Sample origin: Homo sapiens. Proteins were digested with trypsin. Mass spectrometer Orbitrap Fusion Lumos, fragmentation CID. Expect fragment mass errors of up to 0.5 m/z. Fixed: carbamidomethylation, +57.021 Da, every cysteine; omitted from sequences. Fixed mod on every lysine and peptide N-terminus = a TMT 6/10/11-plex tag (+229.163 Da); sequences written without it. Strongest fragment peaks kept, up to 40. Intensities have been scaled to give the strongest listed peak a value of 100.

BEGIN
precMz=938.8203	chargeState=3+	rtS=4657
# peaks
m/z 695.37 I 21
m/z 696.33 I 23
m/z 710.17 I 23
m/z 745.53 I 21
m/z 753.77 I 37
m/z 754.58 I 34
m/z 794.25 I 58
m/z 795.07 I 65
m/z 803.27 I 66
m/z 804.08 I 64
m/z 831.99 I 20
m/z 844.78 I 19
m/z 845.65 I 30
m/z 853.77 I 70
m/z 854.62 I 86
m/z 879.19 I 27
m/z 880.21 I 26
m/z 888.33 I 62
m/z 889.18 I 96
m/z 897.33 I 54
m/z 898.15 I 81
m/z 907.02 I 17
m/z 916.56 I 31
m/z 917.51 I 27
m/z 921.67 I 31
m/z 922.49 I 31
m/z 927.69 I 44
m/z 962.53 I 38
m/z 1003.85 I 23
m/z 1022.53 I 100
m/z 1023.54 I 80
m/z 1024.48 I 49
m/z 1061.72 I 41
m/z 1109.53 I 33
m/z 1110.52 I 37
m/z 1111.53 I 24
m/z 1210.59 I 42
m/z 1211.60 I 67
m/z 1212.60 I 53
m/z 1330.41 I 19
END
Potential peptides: {"AKPESVSTCSVTSPDDMSTK": "probable"}
Modifications: only the fixed ones
Molecular formula: C109[13C]12H203N26[15N]3O42S2
Theoretical neutral mass: 2813.4395 Da
Share of listed intensity explained: 30%
Bonds covered: 6 of 19
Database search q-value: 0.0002
Source protein: Retinoic acid-induced protein 1 (RAI1, Q7Z5J4)
Stretches of unproven order: A1-C9, P14-D16, M17-K20
Assigned peaks: y4 = 695.37, y7 = 1022.53, y8 = 1109.53, y9 = 1210.59, b9^2 = 710.17, b10^2 = 753.77, b11^2 = 803.27, b12^2 = 853.77, b13^2 = 897.33, y7 iso1 = 1023.54